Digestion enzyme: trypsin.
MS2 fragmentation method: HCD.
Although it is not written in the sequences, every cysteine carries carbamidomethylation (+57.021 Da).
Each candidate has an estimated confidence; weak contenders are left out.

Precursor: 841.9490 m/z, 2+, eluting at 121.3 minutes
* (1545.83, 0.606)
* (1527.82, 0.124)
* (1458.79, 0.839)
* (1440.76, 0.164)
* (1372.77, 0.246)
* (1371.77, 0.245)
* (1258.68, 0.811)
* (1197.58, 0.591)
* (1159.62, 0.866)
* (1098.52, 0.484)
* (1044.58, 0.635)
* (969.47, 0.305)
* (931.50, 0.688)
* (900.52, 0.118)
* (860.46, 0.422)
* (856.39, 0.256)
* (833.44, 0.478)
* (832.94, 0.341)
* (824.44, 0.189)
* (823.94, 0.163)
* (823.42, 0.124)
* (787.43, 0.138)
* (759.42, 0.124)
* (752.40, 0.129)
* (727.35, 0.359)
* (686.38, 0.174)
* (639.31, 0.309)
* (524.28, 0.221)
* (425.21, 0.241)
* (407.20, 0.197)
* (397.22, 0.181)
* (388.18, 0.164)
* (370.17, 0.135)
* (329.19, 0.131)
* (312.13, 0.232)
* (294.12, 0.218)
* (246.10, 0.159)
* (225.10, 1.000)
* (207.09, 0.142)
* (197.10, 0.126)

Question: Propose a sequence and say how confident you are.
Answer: HSSIVDLATTMVVGPR (0.99)

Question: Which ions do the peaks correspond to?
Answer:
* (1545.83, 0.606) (y15)
* (1527.82, 0.124) (y15-H2O)
* (1458.79, 0.839) (y14)
* (1440.76, 0.164) (n/a)
* (1372.77, 0.246) (y13 iso1)
* (1371.77, 0.245) (y13)
* (1258.68, 0.811) (y12)
* (1197.58, 0.591) (n/a)
* (1159.62, 0.866) (y11)
* (1098.52, 0.484) (n/a)
* (1044.58, 0.635) (y10)
* (969.47, 0.305) (n/a)
* (931.50, 0.688) (y9)
* (900.52, 0.118) (n/a)
* (860.46, 0.422) (y8)
* (856.39, 0.256) (n/a)
* (833.44, 0.478) (prec-NH3 2+)
* (832.94, 0.341) (prec-H2O 2+)
* (824.44, 0.189) (n/a)
* (823.94, 0.163) (n/a)
* (823.42, 0.124) (b8)
* (787.43, 0.138) (n/a)
* (759.42, 0.124) (y7)
* (752.40, 0.129) (b7)
* (727.35, 0.359) (n/a)
* (686.38, 0.174) (y13 2+)
* (639.31, 0.309) (b6)
* (524.28, 0.221) (b5)
* (425.21, 0.241) (b4)
* (407.20, 0.197) (b4-H2O)
* (397.22, 0.181) (n/a)
* (388.18, 0.164) (n/a)
* (370.17, 0.135) (n/a)
* (329.19, 0.131) (y3)
* (312.13, 0.232) (b3)
* (294.12, 0.218) (b3-H2O)
* (246.10, 0.159) (n/a)
* (225.10, 1.000) (b2)
* (207.09, 0.142) (b2-H2O)
* (197.10, 0.126) (a2)

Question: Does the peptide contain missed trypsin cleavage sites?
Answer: Zero missed sites.

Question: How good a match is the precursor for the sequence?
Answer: Error in ppm: +0.8 (calculated m/z 841.9483).

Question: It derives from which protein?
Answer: Glyceraldehyde-3-phosphate dehydrogenase (B9G79_13380, A0A1Z3NAJ6, Bdellovibrio bacteriovorus), residues 290 to 305.

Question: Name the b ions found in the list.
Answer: b2, b3, b4, b5, b6, b7 and b8.